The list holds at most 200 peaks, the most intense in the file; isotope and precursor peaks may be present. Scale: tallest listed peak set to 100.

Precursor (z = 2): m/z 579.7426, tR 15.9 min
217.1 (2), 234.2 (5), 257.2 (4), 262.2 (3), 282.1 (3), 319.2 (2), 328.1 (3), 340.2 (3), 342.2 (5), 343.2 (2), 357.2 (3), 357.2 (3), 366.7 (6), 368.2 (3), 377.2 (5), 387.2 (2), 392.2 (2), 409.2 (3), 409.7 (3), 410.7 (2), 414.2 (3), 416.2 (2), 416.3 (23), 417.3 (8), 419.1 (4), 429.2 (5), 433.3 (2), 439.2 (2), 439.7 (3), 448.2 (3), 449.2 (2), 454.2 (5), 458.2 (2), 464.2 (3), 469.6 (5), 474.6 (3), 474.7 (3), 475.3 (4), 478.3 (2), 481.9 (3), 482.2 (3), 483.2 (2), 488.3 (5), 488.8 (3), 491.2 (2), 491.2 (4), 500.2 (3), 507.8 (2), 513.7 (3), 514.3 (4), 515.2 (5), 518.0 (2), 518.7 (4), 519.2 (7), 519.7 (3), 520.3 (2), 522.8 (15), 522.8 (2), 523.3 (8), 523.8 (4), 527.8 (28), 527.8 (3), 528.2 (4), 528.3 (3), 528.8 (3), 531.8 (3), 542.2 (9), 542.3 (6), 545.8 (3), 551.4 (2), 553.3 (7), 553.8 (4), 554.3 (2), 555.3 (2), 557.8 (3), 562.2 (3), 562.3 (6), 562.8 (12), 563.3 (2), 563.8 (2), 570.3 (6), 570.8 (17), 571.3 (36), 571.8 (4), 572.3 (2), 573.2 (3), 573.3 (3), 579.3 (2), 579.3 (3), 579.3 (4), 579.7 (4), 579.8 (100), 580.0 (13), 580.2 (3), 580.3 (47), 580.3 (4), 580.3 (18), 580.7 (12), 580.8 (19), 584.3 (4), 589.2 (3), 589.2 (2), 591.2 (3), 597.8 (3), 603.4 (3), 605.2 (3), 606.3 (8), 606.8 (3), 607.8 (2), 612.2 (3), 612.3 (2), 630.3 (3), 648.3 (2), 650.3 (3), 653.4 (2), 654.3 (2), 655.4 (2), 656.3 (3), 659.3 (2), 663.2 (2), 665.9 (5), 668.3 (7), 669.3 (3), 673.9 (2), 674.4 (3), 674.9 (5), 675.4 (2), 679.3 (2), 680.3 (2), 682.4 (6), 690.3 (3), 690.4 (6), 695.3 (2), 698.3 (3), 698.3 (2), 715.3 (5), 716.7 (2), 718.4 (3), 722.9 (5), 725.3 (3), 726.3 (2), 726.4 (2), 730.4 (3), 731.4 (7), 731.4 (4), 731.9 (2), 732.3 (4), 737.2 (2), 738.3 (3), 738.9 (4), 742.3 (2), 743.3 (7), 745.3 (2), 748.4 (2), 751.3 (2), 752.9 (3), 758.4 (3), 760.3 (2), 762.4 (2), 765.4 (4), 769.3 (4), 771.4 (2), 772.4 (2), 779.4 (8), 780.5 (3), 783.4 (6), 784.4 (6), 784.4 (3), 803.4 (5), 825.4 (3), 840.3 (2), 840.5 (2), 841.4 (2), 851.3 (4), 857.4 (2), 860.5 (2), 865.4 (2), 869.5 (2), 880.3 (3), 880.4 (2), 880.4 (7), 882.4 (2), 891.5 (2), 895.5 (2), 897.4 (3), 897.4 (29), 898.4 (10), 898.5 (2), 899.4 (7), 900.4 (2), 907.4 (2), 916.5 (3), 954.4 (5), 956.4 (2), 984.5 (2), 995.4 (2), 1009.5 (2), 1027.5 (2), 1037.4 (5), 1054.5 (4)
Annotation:
| m/z | ion |
|---|---|
| 234.2 | a2 |
| 262.2 | b2 |
| 319.2 | y3 |
| 416.3 | y4 |
| 417.3 | y4 M+1 |
| 491.2 | b4 |
| 522.8 | y9^2 |
| 553.3 | y5 |
| 570.8 | precursor-H2O^2 |
| 589.2 | b5-NH3 |
| 606.3 | b5 |
| 650.3 | y6-H2O |
| 668.3 | y6 |
| 669.3 | y6 M+1 |
| 725.3 | b6-H2O |
| 743.3 | b6 |
| 765.4 | y7-H2O |
| 783.4 | y7 |
| 840.3 | b7 |
| 880.4 | y8-NH3 |
| 897.4 | y8 |
| 898.4 | y8 M+1 |
| 995.4 | b9-NH3 |
| 1027.5 | y9-NH3 |
ID: NFNDDHPDGK
How sure: 99%
Modifications: none
Precursor mass error: -2.7 ppm
Bonds covered: 7 of 9
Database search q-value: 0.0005
Precursor neutral mass: 1157.471 Da

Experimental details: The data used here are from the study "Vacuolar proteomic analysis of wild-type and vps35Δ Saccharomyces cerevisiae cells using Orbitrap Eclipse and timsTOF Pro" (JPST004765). Origin (species): Saccharomyces cerevisiae. Experimental condition: strain: BY4741; material: isolated vacuoles; genotype: vps35 deletion; time: stationary phase. The digest was prepared with trypsin. MS2 resolution: low (0.5 m/z tolerance).